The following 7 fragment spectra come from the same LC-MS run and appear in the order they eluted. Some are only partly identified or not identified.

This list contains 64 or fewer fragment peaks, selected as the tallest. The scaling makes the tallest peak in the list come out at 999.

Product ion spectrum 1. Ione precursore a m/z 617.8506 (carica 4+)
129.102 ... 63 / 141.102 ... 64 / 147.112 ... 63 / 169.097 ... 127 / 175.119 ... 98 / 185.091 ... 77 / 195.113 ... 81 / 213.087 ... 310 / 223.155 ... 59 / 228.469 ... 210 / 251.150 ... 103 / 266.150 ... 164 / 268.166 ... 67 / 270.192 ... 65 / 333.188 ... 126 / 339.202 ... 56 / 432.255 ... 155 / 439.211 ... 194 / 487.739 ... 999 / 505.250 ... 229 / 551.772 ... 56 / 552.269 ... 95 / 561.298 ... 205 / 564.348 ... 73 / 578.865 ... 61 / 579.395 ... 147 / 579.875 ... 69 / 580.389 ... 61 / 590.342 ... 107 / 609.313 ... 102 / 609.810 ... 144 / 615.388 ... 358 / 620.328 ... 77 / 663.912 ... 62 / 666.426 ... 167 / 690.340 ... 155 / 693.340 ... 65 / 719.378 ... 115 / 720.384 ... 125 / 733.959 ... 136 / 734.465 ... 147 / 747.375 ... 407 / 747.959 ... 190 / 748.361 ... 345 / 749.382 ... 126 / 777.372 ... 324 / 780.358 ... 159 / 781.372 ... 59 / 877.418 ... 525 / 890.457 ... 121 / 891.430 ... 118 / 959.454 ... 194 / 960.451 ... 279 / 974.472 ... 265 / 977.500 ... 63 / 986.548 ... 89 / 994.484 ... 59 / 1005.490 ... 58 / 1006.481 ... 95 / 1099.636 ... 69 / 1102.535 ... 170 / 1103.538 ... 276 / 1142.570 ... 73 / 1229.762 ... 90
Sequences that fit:
#1 RIPVLSPKPAVAPPAPPSSSQLCR [high]
Monoisotopic mass: 2467.3733 Da | Matched intensity: 39%
Assigned peaks: y9(2+) = 487.739; y8 = 877.418; b12(2+) = 615.388; y9 = 974.472; y8(2+) = 439.211; b15(2+) = 747.959; b6 = 666.426; internal APP = 266.150; y7 = 780.358; b5 = 579.395; y1 = 175.119; b12 = 1229.762; y11 = 1142.570; internal PKPAVA = 564.348; b11(2+) = 579.875; internal PAV = 268.166; y6 = 693.340; b2 = 270.192; b13(2+) = 663.912; internal PAVA = 339.202
Likely co-fragmented peptide: RGYQLEPDLSEEVSAR (3+), giving y3 = 333.188; y4 = 432.255; b4 = 505.250; y5 = 561.298; y6 = 690.340; b6 = 747.375; y7 = 777.372; y8 = 890.457; b8 = 959.454; y10 = 1102.535

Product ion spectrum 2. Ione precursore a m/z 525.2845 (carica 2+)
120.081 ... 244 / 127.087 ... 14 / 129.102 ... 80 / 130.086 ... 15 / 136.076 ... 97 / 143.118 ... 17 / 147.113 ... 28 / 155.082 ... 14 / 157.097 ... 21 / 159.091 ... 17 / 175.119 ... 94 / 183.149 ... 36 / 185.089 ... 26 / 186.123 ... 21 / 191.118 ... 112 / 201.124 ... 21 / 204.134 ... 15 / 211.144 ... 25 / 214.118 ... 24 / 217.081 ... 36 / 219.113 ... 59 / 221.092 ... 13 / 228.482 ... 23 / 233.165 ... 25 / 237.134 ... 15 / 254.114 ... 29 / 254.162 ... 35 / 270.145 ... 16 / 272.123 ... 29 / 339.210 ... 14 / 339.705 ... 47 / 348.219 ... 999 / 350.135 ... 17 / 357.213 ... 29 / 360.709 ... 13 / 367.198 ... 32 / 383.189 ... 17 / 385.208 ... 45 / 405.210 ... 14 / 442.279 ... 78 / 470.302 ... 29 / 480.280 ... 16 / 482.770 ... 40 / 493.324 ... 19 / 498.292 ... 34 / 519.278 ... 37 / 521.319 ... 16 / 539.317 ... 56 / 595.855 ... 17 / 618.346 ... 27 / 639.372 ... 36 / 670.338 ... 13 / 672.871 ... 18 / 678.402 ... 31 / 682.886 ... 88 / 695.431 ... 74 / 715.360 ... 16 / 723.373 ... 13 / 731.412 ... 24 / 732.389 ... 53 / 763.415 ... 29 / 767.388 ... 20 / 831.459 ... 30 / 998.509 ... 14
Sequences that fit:
#1 AFVNVGDLSK [very high]
Monoisotopic mass: 1048.5553 Da | Matched intensity: 22%
Assigned peaks: imm(F) = 120.081; a2 = 191.118; y1-H2O = 129.102; b2 = 219.113; y7 = 732.389; y5 = 519.278; y8 = 831.459; y1 = 147.113; y6 = 618.346; y7-NH3 = 715.360; y1-NH3 = 130.086
Likely co-fragmented peptide: LPSSLLGPDPRPGLR (3+), giving y1 = 175.119; b2 = 211.144; b4 = 385.208; y4 = 442.279; b5 = 498.292; y6 = 695.431

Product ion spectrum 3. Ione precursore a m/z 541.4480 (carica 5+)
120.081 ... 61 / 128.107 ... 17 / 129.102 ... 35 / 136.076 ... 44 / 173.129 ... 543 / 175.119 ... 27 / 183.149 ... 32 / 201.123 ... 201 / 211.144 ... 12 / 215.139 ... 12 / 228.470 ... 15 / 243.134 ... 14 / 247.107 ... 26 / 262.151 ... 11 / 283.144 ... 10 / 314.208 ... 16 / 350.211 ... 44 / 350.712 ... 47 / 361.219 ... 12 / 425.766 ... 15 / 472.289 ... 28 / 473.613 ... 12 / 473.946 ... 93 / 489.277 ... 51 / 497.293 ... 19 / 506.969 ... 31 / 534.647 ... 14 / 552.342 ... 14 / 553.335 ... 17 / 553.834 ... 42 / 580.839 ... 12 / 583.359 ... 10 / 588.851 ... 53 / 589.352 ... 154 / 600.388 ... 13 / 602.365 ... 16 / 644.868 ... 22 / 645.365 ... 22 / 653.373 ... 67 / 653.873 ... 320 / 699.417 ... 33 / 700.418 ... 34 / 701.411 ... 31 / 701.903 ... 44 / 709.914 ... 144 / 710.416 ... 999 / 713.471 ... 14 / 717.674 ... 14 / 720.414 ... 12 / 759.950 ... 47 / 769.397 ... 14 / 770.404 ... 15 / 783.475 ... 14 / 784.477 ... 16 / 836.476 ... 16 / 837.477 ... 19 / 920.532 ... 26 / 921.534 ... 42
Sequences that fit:
#1 [Gln->pyro-Glu]-QYEMGECTRGGFCNFM[Oxidation]HLKPISR [low]
#2 [Gln->pyro-Glu]-QYEM[Oxidation]GECTRGGFCNFMHLKPISR [low]
Assigned peaks for the first candidate: imm(F) = 120.081; imm(Y) = 136.076; y4 = 472.289; y1 = 175.119; a2 = 247.107; y7(2+) = 425.766; y6 = 713.471; y5 = 600.388; y2 = 262.151; y5-NH3 = 583.359

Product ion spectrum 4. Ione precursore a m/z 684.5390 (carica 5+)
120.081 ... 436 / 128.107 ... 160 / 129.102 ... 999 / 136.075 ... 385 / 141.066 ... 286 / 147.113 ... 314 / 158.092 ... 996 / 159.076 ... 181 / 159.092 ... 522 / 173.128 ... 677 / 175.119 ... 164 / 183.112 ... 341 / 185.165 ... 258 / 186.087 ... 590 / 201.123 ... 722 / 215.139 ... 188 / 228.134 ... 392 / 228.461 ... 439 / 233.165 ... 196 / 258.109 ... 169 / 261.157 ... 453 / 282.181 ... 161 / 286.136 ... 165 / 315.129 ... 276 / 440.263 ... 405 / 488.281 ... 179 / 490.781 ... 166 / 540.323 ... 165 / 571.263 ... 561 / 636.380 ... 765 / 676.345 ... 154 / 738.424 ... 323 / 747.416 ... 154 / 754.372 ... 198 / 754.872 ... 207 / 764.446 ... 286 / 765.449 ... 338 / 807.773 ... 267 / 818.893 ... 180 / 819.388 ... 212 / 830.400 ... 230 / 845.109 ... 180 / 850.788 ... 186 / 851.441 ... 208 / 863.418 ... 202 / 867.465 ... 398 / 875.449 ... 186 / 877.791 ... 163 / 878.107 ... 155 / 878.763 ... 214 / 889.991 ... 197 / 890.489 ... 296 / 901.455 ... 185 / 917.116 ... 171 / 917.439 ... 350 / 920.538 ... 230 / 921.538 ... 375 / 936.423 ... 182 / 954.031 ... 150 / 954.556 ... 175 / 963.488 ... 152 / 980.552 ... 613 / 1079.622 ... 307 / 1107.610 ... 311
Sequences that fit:
#1 VTVQELDGSFNHTLQIEENSLKHDIPCHSK [high]
Monoisotopic mass: 3417.6623 Da | Matched intensity: 29%
Assigned peaks: y1-H2O = 129.102; b2 = 201.123; a2 = 173.128; y5 = 571.263; imm(F) = 120.081; b2-H2O = 183.112; y1 = 147.113; y23(3+) = 878.763; y14(2+) isotope = 819.388; y13(2+) isotope = 754.872; y13(2+) = 754.372; y8 = 936.423; y14(2+) = 818.893; y24(3+) = 917.116; y5(2+) = 286.136; b3-H2O = 282.181

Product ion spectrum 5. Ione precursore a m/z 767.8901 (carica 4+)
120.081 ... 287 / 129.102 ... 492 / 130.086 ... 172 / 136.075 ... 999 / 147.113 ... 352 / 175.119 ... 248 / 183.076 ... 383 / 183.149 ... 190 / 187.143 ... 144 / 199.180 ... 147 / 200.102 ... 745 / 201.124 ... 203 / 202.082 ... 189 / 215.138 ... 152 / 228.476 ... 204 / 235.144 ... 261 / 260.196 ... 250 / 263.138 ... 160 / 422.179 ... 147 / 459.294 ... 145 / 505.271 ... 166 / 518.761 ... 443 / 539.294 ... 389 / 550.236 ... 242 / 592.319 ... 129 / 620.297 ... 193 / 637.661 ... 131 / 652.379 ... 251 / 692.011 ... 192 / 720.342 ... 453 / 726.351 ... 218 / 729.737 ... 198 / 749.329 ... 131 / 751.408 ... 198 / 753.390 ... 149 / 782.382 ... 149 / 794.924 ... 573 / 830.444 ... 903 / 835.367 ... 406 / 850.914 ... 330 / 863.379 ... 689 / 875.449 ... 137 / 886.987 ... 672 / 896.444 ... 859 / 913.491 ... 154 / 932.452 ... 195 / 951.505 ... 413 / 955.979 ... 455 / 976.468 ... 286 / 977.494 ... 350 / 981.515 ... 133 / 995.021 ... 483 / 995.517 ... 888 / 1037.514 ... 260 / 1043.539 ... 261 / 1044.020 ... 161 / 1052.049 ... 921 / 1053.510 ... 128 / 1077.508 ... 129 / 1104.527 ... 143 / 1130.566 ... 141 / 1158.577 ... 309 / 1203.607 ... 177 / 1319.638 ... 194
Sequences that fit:
#1 RDPVALEDVYPIHMILENKDGIQGSCR [very high]
Monoisotopic mass: 3067.5219 Da | Matched intensity: 39%
Assigned peaks: imm(Y) = 136.075; b9 = 995.517; b8 = 896.444; y17(2+) = 955.979; y7 = 720.342; y8 = 835.367; b5 = 539.294; b9-H2O = 977.494; y15(2+) = 850.914; b10 = 1158.577; y18(2+) = 1037.514; b6 = 652.379; y1 = 175.119; y5 = 550.236; y12 = 1319.638; y18(3+) = 692.011; b21(2+) = 1203.607; b13(2+) = 753.390; y14(2+) = 782.382; y4 = 422.179; b15(2+) = 875.449; y17(3+) = 637.661; y10 = 1077.508

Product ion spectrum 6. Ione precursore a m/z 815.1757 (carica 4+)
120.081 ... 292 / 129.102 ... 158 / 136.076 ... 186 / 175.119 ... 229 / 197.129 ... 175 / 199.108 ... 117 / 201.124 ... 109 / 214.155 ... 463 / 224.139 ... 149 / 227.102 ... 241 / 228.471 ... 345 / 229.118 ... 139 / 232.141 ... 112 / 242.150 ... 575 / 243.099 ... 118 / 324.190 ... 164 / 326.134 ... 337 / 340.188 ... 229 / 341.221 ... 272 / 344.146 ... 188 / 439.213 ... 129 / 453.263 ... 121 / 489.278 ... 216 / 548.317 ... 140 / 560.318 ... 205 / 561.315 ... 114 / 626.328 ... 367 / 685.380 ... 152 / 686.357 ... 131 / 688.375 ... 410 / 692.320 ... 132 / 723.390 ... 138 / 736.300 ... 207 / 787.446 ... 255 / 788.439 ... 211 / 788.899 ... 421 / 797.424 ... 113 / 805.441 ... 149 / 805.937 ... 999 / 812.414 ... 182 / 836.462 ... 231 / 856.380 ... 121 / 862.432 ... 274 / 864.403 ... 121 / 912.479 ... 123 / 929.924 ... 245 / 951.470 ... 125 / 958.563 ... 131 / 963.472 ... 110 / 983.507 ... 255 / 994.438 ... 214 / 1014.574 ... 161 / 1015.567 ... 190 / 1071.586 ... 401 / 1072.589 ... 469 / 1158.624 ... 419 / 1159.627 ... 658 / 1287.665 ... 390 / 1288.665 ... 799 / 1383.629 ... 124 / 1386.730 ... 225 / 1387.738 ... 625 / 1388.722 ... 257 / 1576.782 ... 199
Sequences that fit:
#1 HFLLDPLM[Oxidation]PELLVFPAQTDLHEHPLYR [high]
Monoisotopic mass: 3256.6743 Da | Matched intensity: 19%
Assigned peaks: y13(2+) = 788.899; b5 = 626.328; imm(F) = 120.081; y14(2+) = 862.432; b8 = 983.507; b7 = 836.462; y1 = 175.119; y13 = 1576.782; imm(Y) = 136.076; y5 = 685.380; y4 = 548.317; b6 = 723.390; y7 = 951.470

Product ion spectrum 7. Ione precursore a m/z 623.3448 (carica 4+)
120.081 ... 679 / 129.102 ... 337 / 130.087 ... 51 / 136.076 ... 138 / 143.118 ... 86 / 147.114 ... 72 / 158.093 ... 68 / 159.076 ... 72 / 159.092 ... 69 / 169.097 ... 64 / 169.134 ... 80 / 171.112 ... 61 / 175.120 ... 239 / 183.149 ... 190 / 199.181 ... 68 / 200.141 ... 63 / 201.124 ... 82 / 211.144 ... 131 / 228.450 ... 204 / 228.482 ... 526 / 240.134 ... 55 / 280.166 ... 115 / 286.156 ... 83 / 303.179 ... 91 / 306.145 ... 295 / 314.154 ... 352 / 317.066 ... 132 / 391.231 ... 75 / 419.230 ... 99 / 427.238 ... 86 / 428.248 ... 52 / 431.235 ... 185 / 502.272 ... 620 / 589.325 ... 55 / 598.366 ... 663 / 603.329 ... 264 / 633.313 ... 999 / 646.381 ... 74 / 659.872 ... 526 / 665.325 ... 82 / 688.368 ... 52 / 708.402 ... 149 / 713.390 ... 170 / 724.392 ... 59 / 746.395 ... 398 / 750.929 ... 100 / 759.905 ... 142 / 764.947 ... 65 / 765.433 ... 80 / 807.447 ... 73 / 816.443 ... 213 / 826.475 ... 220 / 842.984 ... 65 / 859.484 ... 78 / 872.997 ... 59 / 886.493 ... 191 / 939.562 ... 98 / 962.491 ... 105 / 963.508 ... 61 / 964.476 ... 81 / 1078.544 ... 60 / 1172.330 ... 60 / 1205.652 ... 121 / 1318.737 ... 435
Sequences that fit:
#1 LKDALLDHDLALPLCLLMAQQR [very high]
Monoisotopic mass: 2489.3498 Da | Matched intensity: 50%
Assigned peaks: y5 = 633.313; y4 = 502.272; b12(2+) = 659.872; b12 = 1318.737; y6 = 746.395; internal PLC = 314.154; b11(2+) = 603.329; y1 = 175.120; b15(2+) = 816.443; internal LP-CO = 183.149; y3 = 431.235; b13(2+) = 708.402; internal LP = 211.144; b11 = 1205.652; y8 = 962.491; y2 = 303.179; internal LPLC = 427.238; y2-NH3 = 286.156; y7 = 859.484; b15-H2O(2+) = 807.447; y1-NH3 = 158.093; b14(2+) = 764.947; b16(2+) = 872.997; b4 = 428.248; y18(3+) = 688.368

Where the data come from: organism=Homo sapiens. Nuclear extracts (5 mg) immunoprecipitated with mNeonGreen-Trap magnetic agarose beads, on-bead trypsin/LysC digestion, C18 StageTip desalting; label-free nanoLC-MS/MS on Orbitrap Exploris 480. Experimental condition: strain: HEK-293T; material: nuclear extract; extract: mNeonGreen-Trap immunoprecipitation. Proteolytic enzyme: trypsin. Instrument = Orbitrap Exploris 480; fragmentation = HCD.